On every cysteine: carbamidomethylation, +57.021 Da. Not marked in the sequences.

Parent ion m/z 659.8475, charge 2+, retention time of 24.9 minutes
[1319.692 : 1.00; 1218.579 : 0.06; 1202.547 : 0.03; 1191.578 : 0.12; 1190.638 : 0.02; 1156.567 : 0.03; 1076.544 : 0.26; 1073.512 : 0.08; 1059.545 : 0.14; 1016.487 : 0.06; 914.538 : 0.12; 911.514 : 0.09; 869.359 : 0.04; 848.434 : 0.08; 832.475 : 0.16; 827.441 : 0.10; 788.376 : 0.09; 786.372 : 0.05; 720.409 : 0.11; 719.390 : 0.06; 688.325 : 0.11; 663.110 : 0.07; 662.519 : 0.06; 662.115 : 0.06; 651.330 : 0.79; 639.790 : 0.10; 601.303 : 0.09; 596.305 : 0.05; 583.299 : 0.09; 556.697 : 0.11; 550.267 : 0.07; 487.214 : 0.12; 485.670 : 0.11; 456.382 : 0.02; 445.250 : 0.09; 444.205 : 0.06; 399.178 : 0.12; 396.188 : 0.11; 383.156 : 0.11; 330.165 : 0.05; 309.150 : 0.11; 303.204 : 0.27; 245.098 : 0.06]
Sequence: KNEDISTIDGVK (firm, 99%)
PTMs: none | Precursor mass error: +2.1 ppm | Matched intensity: 35% | Bonds covered: 6 of 11 | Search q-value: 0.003 | Precursor neutral mass: 1317.680 Da | Specificity: one end was not made by the enzyme | Order not shown by the fragments: K1-N2, E3-D4, S6-T7, I8-D9, V11-K12
Peak labels: 303.204 (y3+), 330.165 (internal TID), 487.214 (b4+), 651.330 (p-NH3++), 719.390 (y7+), 788.376 (b7+), 832.475 (y8+), 1016.487 (b9+), 1073.512 (b10+), 1076.544 (y10+)

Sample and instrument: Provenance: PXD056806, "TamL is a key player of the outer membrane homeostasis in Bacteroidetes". Species: Flavobacterium johnsoniae. Proteins were proteolysed with trypsin. Measurements were performed with timsTOF Pro as the instrument.